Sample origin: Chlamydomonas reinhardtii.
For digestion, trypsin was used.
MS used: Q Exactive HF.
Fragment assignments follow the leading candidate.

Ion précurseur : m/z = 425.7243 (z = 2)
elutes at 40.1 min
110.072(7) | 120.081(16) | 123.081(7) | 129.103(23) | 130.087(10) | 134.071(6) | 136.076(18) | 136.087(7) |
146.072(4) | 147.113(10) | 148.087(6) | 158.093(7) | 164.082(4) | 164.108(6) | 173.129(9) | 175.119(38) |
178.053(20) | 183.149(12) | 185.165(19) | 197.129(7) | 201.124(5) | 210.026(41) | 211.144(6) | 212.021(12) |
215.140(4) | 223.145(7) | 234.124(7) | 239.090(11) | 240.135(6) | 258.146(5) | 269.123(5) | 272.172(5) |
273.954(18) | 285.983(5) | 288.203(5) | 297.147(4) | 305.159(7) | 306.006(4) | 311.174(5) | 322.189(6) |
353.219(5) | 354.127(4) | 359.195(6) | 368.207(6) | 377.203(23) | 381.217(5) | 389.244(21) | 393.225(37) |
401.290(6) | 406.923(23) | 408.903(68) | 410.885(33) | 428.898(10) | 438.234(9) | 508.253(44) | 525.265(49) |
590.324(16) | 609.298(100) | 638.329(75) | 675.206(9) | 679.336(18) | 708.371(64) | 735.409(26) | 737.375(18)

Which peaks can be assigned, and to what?
175.119: y1+; 322.189: y2+; 393.225: y3+; 508.253: y4+; 609.298: y5+; 305.159: y5++; 708.371: y6+; 158.093: y1-NH3+; 120.081: imm. F

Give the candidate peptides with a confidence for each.
AAVTDAFR
Confidence: confident
Apparently also in the isolation window: LPISGAYK/2 at m/z 424.75, with 147.113: y1+; 211.144: b2+; 381.217: y3+; 438.234: y4+; 525.265: y5+; 735.409: y7+